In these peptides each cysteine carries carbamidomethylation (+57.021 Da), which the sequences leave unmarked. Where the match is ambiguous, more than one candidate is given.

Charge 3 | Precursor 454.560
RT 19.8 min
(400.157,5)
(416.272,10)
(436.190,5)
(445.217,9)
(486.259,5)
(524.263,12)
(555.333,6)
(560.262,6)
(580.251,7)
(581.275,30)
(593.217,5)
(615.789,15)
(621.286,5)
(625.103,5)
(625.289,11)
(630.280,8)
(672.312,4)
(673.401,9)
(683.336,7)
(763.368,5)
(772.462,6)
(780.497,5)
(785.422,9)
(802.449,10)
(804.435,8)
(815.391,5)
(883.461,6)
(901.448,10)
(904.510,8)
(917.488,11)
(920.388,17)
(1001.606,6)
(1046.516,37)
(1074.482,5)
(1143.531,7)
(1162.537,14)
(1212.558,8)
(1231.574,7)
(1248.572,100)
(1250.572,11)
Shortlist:
  ISDEDETRAIGR, firm, 99%
Mods: none
Chemical formula: C54H92N18O23
Calculated monoisotopic mass: 1360.6583 Da
Intensity explained: 49%
Cleavages seen: 5 of 11
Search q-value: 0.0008
Precursor neutral mass: 1360.658 Da
What each peak is: 555.333 -> y5-NH3, 581.275 -> y10++, 615.789 -> y11-H2O++, 673.401 -> y6, 785.422 -> y7-NH3, 802.449 -> y7, 1046.516 -> y9, 1143.531 -> y10-H2O, 1248.572 -> y11

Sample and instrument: Proteins were cut into peptides with trypsin. Mass spectrometer used: timsTOF Pro.